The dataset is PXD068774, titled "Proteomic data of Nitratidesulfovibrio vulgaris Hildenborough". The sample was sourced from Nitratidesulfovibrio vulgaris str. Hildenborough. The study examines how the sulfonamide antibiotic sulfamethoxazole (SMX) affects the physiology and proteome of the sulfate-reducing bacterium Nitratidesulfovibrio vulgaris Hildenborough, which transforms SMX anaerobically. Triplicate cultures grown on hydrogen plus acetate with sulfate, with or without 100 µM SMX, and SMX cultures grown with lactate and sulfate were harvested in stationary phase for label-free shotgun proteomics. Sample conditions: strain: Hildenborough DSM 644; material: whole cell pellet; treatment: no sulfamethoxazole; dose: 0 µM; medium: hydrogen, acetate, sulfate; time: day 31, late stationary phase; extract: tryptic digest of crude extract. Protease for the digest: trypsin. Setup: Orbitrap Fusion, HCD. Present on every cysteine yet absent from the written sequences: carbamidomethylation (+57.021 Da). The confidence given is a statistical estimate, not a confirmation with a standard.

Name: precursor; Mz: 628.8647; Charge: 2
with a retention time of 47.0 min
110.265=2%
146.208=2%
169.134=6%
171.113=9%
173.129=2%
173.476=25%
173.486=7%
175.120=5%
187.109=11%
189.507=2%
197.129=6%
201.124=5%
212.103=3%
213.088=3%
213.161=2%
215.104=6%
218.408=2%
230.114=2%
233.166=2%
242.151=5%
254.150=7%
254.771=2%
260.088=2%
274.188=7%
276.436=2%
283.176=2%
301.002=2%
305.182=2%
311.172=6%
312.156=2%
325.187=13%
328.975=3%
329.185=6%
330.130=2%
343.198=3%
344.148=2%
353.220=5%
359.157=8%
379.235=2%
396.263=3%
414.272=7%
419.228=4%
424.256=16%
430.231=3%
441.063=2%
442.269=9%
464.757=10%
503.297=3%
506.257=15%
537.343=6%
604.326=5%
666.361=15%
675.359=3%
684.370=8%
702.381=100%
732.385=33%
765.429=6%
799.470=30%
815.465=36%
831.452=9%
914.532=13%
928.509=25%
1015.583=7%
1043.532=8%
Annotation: 305.182 = y3 +GTK; 419.228 = y5 +GG; 506.257 = y6 +S; 702.381 = y8 +PV; 815.465 = y9 +I; 914.532 = y10 +V; 1015.583 = y11 +T; 171.113 = b2 +LG; 242.151 = b3 +A; 343.198 = b4 +T; 442.269 = b5 +V; 684.370 = y8-H2O; 325.187 = b4-H2O; 424.256 = b5-H2O; 537.343 = b6-H2O; 414.272 = a5; 169.134 = int. PV-CO; 173.129 = int. TV-CO; 187.109 = int. VS; 197.129 = int. PV; 201.124 = int. TV; 212.103 = int. GAT-H2O; 213.161 = int. VI; 230.114 = int. GAT; 329.185 = int. GATV
ID: LGATVIPVSGGGTK
Chance of being right: 0.99
Mods: none; Elemental formula: C55H97N15O18; Calculated mass: 1255.7136 Da; Mass error: +1.0 ppm; Explained intensity: 53%; Bonds covered: 8 of 13; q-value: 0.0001; From protein: Phenylacetate-coenzyme A ligase (paaK-2, Q72BM0); Order taken from the database: L1-G2, P7-V8, G12-K14